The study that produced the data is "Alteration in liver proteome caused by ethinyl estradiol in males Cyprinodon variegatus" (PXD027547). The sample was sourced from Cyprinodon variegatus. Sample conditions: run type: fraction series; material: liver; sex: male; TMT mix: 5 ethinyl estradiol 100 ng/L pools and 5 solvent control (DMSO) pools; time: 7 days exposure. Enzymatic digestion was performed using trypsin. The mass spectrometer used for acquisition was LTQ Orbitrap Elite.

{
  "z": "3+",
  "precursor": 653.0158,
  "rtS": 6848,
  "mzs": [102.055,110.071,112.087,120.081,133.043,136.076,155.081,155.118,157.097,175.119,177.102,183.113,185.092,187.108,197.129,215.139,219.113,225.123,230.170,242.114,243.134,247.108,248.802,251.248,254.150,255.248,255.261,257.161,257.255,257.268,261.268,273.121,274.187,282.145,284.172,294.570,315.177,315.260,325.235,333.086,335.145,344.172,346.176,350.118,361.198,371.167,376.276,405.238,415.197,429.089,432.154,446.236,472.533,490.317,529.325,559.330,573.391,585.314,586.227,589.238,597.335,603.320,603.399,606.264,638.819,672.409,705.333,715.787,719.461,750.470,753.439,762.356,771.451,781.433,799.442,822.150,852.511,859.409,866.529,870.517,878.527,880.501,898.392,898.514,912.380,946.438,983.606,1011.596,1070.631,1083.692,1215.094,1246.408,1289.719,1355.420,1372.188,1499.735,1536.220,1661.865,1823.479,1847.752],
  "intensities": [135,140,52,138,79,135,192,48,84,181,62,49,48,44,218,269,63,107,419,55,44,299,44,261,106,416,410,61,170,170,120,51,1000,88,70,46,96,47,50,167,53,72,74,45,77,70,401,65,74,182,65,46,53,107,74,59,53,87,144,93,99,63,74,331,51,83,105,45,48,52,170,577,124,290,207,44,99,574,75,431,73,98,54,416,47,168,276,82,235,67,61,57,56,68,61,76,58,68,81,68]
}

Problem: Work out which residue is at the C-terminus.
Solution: R = arginine.

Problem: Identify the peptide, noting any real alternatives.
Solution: {"ELGFRPVVLSPGVC[Carbamidomethyl]GDVR": "secure"}

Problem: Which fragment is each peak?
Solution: 274.187 -> y2, 762.356 -> y7, 859.409 -> y8, 870.517 -> a8, 898.514 -> b8, 606.264 -> y5, 781.433 -> b7-H2O, 983.606 -> a9, 215.139 -> a2, 799.442 -> b7, 175.119 -> y1, 946.438 -> y9, 333.086 -> int C[Carbamidomethyl]GD, 586.227 -> int PGVC[Carbamidomethyl]GD, 120.081 -> Imm-F, 102.055 -> a1, 771.451 -> a7, 225.123 -> b2-H2O, 254.150 -> int PGV, 705.333 -> y6, 880.501 -> b8-H2O, 589.238 -> y5-NH3, 282.145 -> b3-H2O, 585.314 -> b5-H2O, 1011.596 -> b9, 133.043 -> Imm-C(cam), 361.198 -> int GFR, 432.154 -> int VC[Carbamidomethyl]GD, 603.320 -> b5, 257.161 -> y2-NH3, 242.114 -> int SPG, 112.087 -> Imm-R-NH3, 446.236 -> y4, 243.134 -> b2

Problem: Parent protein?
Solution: Glycerate kinase (A0A3Q2CIU7), residues 322 to 339.

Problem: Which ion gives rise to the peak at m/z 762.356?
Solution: The peak at m/z 762.356 comes from y7, that is, the last 7 residues (GVCGDVR), charge 1+.